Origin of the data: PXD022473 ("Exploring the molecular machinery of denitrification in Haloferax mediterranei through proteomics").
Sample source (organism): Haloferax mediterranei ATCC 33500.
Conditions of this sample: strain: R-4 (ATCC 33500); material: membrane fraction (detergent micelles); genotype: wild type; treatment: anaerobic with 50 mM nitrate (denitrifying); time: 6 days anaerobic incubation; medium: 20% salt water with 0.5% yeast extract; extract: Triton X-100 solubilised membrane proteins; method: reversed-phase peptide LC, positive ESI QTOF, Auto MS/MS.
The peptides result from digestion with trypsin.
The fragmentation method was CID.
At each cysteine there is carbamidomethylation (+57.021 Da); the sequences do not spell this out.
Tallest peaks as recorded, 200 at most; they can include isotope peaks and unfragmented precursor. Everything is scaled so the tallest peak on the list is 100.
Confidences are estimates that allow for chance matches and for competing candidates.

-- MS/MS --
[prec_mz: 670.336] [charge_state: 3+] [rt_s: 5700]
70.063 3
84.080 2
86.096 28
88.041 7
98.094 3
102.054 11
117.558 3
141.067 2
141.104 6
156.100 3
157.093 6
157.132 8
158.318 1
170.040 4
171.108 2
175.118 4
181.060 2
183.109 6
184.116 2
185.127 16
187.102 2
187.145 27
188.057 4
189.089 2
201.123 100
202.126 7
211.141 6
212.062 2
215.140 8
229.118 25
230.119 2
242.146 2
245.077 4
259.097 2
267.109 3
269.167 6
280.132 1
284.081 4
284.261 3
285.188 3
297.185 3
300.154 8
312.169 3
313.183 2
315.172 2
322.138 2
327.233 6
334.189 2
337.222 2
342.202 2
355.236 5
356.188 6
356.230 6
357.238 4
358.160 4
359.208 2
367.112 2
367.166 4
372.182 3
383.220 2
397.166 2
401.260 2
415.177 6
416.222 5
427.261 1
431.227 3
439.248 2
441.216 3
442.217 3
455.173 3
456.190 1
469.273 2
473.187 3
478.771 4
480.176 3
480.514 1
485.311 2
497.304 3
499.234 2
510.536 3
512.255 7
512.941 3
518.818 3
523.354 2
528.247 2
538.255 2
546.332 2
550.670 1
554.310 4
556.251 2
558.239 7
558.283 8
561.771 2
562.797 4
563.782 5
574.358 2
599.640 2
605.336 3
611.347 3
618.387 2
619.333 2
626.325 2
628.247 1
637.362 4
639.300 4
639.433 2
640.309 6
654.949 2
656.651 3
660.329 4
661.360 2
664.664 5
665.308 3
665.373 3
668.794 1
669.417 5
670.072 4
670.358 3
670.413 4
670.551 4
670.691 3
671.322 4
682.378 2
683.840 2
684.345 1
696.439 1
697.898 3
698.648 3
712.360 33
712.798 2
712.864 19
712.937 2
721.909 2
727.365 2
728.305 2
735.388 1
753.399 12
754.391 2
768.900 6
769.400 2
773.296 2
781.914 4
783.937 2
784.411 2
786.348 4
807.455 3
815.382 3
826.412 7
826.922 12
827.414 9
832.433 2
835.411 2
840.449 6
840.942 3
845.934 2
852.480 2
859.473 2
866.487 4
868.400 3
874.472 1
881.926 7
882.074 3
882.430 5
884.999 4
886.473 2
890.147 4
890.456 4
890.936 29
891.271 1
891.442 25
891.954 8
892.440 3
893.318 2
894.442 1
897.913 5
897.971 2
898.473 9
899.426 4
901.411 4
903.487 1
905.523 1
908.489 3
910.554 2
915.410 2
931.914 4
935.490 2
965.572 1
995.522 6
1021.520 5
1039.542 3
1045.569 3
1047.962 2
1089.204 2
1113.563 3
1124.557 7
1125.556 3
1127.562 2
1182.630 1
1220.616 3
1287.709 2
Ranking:
1) DIEDLGELEEILQAEHR | high, 99%
Monoisotopic mass: 2007.9749 Da
Intensity explained: 43%
Backbone bonds with an ion: 14 of 16
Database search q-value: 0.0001
Protein's organism: Haloferax mediterranei
Residues the ladder does not order: D1-I2, E15-H16
Fragment matches: [(86.096, "immonium L/I"), (88.041, "a1"), (102.054, "immonium E"), (175.118, "y1"), (201.123, "a2"), (202.126, "a2 isotope"), (229.118, "b2"), (245.077, "internal ED"), (267.109, "internal EH"), (300.154, "internal LGE"), (313.183, "internal LQA"), (358.160, "b3"), (415.177, "internal EDLG"), (441.216, "y3"), (455.173, "b4-H2O"), (473.187, "b4"), (512.255, "y4"), (619.333, "y10++"), (640.309, "y5"), (664.664, "precursor-NH3+++"), (683.840, "y11++"), (684.345, "y11++ isotope"), (712.360, "y12++"), (712.864, "y12++ isotope"), (735.388, "y6-H2O"), (753.399, "y6"), (768.900, "y13++"), (769.400, "y13++ isotope"), (826.412, "y14++"), (866.487, "y7"), (881.926, "y15-H2O++"), (882.430, "y15-H2O++ isotope"), (890.936, "y15++"), (891.442, "y15++ isotope"), (995.522, "y8"), (1124.557, "y9"), (1125.556, "y9 isotope"), (1220.616, "y10-NH3")]